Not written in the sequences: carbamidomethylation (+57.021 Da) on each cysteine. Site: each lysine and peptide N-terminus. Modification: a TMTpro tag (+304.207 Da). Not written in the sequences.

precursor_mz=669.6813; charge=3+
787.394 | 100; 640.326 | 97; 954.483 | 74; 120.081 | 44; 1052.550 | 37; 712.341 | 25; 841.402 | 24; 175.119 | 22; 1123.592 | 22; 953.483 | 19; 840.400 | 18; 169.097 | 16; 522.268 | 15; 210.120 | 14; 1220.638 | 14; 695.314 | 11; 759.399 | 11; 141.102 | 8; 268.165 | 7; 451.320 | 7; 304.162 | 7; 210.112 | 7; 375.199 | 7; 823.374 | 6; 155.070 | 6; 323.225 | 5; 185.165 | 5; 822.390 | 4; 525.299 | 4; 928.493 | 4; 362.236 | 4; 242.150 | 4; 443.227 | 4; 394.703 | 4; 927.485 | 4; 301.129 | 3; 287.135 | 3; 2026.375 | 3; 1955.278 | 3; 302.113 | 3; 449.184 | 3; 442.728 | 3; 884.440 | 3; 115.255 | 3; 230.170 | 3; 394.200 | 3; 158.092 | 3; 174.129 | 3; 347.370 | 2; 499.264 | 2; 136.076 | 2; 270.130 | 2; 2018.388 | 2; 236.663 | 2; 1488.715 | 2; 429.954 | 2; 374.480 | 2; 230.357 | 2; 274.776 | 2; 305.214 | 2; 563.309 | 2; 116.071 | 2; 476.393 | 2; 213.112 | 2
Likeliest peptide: GYDFPAVLQW[+3.9949]FAER
Est. probability: 90%
Molecular formula: C89[13C]7H136N20[15N]2O25
Theoretical neutral mass: 2006.0223 Da
Error: -0.1 ppm
Bond coverage: 13 of 13
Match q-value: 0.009
Taxon: Python bivittatus
Order not fixed by the main ion series: none
Interpreted peaks:
787.394 → b4
640.326 → b3
120.081 → Imm-F
1052.550 → y8
712.341 → y5
175.119 → y1
1123.592 → y9
953.483 → y7
840.400 → y6
169.097 → int. PA
522.268 → y4
1220.638 → y10
695.314 → y5-NH3
759.399 → a4
141.102 → int. PA-CO
268.165 → int. PAV
304.162 → y2
375.199 → y3
823.374 → y6-NH3
822.390 → y6-H2O
525.299 → b2
362.236 → b1
242.150 → int. LQ
287.135 → y2-NH3
884.440 → b5
158.092 → y1-NH3
136.076 → Imm-Y
305.214 → cleaved tag

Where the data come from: The biological material was derived from Python bivittatus. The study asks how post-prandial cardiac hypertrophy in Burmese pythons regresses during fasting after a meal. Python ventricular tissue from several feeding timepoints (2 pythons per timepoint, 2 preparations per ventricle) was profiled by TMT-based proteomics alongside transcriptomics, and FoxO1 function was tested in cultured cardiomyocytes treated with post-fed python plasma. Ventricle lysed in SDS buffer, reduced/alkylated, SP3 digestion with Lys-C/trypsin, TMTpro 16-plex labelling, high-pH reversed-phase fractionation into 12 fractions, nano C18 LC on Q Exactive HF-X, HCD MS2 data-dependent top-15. Experimental condition: material: heart ventricle tissue; mixed: pooled feeding timepoints (TMT multiplex). The proteins were cleaved with trypsin. These spectra were measured on Q Exactive HF-X. Processing: isotope clusters collapsed and converted to charge 1; other peaks left as measured.